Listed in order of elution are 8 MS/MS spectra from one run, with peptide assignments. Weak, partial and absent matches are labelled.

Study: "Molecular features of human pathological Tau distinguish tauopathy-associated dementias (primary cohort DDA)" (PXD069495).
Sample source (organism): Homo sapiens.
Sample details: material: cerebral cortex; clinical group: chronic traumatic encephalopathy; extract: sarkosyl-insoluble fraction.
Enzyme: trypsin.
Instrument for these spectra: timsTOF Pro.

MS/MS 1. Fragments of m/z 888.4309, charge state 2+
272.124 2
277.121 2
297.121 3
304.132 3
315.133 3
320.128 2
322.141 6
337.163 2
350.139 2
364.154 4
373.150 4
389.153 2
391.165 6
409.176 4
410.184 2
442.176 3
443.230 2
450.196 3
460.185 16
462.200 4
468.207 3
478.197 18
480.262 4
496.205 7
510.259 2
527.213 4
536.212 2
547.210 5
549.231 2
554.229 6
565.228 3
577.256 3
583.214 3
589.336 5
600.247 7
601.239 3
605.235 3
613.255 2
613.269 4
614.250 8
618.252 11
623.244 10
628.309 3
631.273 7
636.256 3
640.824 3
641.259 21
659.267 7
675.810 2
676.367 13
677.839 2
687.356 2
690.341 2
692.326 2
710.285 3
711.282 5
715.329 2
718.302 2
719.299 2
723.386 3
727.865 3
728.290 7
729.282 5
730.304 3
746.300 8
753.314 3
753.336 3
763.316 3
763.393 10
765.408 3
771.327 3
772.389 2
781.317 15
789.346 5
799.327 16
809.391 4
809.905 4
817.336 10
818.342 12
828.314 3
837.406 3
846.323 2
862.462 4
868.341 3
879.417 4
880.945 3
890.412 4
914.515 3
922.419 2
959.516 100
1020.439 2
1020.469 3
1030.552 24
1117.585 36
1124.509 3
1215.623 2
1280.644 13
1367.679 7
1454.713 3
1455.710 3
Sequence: SAYSSYSAPVSSSLS(+27.99)VR (40%) or SAYSSYSAPVSSS(+27.99)LSVR (40%)
Too few site-determining ions to place the modification firmly.
Peak identities (first sequence):
304.132  b3-H2O+
322.141  b3+
391.165  b4-H2O+
409.176  b4+
468.207  a5+
478.197  b5-H2O+
480.262  y9++
496.205  b5+
589.336  y5+
631.273  a6+
640.824  y12++
641.259  b6-H2O+
659.267  b6+
676.367  y6+
718.302  a7+
727.865  y14++
728.290  b7-H2O+
746.300  b7+
763.393  y7+
789.346  a8+
799.327  b8-H2O+
809.391  y15++
817.336  b8+
862.462  y8+
879.417  parent-H2O++
959.516  y9+
1030.552  y10+
1117.585  y11+
1280.644  y12+
1367.679  y13+
1454.713  y14+
1455.710  y14+ M+1

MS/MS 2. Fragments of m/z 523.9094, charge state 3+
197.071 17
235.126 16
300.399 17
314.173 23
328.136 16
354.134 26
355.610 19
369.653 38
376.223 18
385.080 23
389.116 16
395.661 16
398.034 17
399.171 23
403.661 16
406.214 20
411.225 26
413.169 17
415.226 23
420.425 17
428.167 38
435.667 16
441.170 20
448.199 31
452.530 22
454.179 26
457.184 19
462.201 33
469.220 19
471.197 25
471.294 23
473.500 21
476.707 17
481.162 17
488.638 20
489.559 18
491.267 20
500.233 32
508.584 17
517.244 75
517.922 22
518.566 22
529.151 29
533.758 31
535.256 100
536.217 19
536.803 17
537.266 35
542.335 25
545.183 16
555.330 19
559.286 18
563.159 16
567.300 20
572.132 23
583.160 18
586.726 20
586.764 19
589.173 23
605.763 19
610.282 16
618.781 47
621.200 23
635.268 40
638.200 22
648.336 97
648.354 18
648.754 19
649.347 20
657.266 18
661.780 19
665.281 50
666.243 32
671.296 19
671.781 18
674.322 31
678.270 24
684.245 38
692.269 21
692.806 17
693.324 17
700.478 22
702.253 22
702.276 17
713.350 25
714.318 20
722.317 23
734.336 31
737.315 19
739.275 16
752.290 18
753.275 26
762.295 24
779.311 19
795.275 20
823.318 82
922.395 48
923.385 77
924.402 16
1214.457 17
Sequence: KIGEAEAAVIEAMGK and an iron(III) ion in place of three protons (+52.911 Da), position not fixed by the fragments (40%)
Peak identities:
406.214  y4+
411.225  b4-NH3+
517.244  y5-H2O+
535.256  y5+
536.217  y10++
648.336  y6+
752.290  b7+
823.318  b8+
922.395  b9+

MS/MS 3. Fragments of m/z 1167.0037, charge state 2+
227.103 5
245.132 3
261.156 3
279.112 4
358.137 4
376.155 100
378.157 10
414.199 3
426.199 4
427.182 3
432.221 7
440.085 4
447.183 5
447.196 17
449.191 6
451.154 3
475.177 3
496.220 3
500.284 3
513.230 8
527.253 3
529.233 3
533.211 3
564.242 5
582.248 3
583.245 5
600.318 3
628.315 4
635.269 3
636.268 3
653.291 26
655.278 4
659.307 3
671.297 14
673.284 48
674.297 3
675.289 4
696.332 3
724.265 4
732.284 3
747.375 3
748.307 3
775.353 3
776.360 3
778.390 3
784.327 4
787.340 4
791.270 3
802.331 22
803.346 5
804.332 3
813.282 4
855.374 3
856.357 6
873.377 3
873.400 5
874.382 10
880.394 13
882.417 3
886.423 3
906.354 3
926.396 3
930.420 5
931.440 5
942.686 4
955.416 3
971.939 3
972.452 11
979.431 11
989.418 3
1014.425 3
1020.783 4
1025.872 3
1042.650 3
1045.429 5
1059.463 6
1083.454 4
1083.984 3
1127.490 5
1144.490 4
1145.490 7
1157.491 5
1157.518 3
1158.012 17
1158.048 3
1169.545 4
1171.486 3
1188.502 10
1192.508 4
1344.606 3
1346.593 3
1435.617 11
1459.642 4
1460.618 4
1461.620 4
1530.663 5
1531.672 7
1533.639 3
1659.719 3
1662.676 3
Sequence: none found

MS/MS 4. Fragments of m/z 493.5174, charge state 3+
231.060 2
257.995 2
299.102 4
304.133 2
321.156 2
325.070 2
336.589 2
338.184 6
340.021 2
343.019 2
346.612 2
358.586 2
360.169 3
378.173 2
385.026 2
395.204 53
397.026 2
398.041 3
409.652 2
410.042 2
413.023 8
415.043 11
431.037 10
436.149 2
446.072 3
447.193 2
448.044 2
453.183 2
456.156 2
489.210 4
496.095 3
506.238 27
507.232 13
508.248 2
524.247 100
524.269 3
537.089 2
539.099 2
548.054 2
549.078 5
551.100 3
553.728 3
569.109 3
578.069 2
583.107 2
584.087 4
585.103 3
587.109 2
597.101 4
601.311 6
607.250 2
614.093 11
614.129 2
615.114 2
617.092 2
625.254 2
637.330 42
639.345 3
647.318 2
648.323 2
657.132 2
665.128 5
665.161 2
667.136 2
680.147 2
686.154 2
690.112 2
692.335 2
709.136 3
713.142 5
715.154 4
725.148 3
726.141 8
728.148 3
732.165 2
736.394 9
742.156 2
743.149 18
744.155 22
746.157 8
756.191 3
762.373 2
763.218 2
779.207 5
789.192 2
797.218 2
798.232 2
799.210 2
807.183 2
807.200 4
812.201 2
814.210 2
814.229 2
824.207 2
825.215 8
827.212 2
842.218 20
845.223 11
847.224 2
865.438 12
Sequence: DDGSWEVIEGYR with an iron(III) ion in place of three protons (+52.911 Da); the site is not settled (90%)
Peak identities:
321.156  y2-NH3+
338.184  y2+
378.173  y3-NH3+
395.204  y3+
506.238  y4-H2O+
524.247  y4+
637.330  y5+
715.154  a6+
736.394  y6+
743.149  b6+
824.207  b7-H2O+
842.218  b7+
865.438  y7+

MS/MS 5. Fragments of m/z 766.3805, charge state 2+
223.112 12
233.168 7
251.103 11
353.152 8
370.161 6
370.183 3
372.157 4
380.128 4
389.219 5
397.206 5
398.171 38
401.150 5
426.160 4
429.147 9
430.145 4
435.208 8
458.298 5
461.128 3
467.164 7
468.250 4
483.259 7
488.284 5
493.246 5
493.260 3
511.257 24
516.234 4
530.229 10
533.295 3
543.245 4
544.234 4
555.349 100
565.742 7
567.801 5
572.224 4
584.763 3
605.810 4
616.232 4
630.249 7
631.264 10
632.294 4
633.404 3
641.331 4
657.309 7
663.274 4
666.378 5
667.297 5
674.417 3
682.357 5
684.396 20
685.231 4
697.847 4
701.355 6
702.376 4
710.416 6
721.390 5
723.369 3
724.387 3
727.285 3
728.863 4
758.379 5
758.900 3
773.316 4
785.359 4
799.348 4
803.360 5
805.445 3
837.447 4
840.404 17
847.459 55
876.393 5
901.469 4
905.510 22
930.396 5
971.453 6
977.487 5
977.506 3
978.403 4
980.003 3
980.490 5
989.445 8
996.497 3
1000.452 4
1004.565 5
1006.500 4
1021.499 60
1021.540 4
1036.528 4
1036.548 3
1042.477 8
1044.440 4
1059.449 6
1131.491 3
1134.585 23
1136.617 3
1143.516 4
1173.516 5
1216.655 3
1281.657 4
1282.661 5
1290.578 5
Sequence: SYFLC(+71.04)YEPPTIK (99%)
Theoretical neutral mass: 1530.7429 Da; Mass error: +2.3 ppm; Intensity explained: 51%; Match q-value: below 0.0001
Peak identities:
223.112  a2+
251.103  b2+
370.183  a3+
398.171  b3+
435.208  int FLC(+71.04)
458.298  y4+
467.164  int C(+71.04)YE
483.259  a4+
493.246  b4-H2O+
511.257  b4+
555.349  y5+
567.801  y9++
641.331  y10++
666.378  y6-H2O+
667.297  b5-H2O+
684.396  y6+
847.459  y7+
1021.499  y8+
1134.585  y9+
1281.657  y10+
1282.661  y10+ M+1

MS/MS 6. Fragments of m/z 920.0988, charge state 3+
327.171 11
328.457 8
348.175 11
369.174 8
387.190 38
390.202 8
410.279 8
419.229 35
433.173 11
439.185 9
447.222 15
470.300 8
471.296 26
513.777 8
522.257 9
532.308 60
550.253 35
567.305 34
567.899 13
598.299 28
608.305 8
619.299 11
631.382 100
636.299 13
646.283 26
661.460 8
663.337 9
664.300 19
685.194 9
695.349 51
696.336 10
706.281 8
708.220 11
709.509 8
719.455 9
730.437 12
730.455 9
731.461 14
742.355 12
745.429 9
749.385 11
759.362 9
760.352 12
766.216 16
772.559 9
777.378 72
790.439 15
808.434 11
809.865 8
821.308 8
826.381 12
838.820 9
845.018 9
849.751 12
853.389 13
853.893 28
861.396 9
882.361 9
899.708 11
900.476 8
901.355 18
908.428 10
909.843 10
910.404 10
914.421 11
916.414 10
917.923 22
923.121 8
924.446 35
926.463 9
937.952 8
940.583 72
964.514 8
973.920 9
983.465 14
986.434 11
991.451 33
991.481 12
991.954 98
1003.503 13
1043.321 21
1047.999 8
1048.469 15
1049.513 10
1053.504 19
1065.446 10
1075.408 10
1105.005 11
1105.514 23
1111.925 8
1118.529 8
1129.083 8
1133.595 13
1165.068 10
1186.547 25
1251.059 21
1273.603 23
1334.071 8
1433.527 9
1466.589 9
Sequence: SAVEYNIFEGM(+15.99)EC(+47.98)HGSPLVVISQGK (80%)
Peak identities:
369.174  b4-H2O+
387.190  b4+
390.202  int IFE
419.229  y4+
447.222  int IFEG
522.257  a5+
532.308  y5+
550.253  b5+
631.382  y6+
636.299  a6+
646.283  b6-H2O+
664.300  b6+
730.437  y7+
742.355  y14-H2O++
749.385  a7+
759.362  b7-H2O+
760.352  b7-NH3+
777.378  b7+
853.389  y16++
901.355  b16-NH3++
909.843  b16++
914.421  parent-NH3+++
917.923  y17++
924.446  b8+
940.583  y9+
991.451  y18++
1047.999  y19++
1053.504  b9+
1105.005  y20++
1105.514  y20++ M+1
1186.547  y21++
1251.059  y22++

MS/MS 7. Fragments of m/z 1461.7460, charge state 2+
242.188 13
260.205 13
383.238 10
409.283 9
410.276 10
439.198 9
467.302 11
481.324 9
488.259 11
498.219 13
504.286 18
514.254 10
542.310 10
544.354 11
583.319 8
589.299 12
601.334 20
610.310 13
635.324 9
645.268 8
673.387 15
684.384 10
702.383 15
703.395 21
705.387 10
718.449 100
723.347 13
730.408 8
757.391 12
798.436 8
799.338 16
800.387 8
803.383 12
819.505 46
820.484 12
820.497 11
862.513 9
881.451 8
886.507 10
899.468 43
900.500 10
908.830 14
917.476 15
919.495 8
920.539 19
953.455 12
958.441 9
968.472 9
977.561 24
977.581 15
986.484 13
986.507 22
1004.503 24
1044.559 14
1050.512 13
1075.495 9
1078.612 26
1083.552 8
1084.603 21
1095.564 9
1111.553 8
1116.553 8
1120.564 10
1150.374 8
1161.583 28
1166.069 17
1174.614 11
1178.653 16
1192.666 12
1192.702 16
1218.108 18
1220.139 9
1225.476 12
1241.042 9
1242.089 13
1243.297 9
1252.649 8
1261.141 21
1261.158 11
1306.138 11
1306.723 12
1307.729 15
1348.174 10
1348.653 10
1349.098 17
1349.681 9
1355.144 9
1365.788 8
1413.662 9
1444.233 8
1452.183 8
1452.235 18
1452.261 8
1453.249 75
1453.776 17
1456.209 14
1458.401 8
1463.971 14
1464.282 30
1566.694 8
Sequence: LLC(+71.04)SITGGTSPAQ(+0.98)WEDITGTTPLTFIK (55%) or LLC(+71.04)SITGGTSPAQWEDITGTTPLTFIK isolated at M+1 (30%)
A deamidated peptide is hard to tell from a heavier isotope of the unmodified one.
Peak identities (first sequence):
242.188  y2-H2O+
488.259  b4+
583.319  b5-H2O+
601.334  b5+
684.384  b6-H2O+
702.383  b6+
718.449  y6+
819.505  y7+
899.468  b9-H2O+
917.476  b9+
920.539  y8+
977.561  y9+
986.507  b10-H2O+
1004.503  b10+
1078.612  y10+
1083.552  b11-H2O+
1161.583  y22++
1218.108  y23++
1252.649  y24-H2O++
1306.723  y12+
1307.729  y12+ M+1
1348.653  y25++
1453.249  parent-NH3++

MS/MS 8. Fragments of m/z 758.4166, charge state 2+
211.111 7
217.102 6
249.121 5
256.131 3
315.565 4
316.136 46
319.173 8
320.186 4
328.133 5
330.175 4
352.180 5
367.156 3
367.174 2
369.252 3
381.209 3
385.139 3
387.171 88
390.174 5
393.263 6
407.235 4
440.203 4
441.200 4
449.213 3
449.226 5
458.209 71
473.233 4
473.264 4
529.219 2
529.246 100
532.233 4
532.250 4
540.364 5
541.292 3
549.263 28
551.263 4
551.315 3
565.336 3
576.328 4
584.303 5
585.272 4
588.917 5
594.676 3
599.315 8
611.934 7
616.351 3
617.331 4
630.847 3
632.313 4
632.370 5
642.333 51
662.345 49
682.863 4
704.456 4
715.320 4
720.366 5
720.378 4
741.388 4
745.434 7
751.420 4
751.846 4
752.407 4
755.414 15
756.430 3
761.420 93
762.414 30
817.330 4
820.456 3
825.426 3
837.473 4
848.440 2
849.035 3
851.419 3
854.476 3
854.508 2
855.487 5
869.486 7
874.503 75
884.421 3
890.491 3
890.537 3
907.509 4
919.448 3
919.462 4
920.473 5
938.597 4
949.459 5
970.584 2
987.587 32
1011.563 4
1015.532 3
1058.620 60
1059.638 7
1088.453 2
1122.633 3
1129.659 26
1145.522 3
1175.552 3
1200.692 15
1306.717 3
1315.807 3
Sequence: (+27.99)-C(+71.04)LAAALIVLTESGR (90%)
Theoretical neutral mass: 1514.8127 Da; Mass error: +3.9 ppm; Intensity explained: 69%; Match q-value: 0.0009
Peak identities:
316.136  b2+
319.173  y3+
369.252  int AALI
381.209  y7++
387.171  b3+
440.203  b4-H2O+
458.209  b4+
529.246  b5+
532.233  y5-NH3+
549.263  y5+
565.336  y11++
642.333  b6+
662.345  y6+
755.414  b7+
761.420  y7+
854.476  b8+
874.503  y8+
987.587  y9+
1058.620  y10+
1129.659  y11+
1200.692  y12+